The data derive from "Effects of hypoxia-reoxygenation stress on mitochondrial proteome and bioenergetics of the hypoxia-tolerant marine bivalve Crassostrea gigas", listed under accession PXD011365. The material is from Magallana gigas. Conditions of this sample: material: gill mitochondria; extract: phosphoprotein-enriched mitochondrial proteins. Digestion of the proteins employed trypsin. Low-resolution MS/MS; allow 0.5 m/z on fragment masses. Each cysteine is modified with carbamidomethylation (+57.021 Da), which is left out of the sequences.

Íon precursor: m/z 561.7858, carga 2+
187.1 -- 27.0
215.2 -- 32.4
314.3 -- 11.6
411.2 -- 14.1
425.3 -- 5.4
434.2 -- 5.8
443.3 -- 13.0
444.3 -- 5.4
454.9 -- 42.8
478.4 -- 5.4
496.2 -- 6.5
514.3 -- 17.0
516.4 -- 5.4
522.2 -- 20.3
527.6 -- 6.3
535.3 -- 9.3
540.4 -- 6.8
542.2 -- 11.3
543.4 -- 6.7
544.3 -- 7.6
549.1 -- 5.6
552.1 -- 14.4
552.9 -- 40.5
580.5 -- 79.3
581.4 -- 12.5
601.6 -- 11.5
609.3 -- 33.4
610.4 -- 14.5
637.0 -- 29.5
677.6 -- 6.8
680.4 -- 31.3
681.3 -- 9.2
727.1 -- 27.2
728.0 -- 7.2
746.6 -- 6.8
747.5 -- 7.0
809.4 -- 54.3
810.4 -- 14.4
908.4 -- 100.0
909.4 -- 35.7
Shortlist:
1) TLVEASPYDK, 99%
Modified residues: none | Chemical formula: C50H79N11O18 | Precursor mass error: -3.0 ppm | Matched intensity: 64% | Backbone bonds with an ion: 5 of 9 | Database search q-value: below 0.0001 | Residues the ladder does not order: T1-L2, P7-K10
Labelled peaks:
mz,ion
187.1,a_2
215.2,b_2
314.3,b_3
443.3,b_4
444.3,b_4 isotope
454.9,y_8(2+)
496.2,b_5-18
514.3,b_5
522.2,y_4
552.9,precursor-18(2+)
609.3,y_5
610.4,y_5 isotope
680.4,y_6
681.3,y_6 isotope
809.4,y_7
810.4,y_7 isotope
908.4,y_8
909.4,y_8 isotope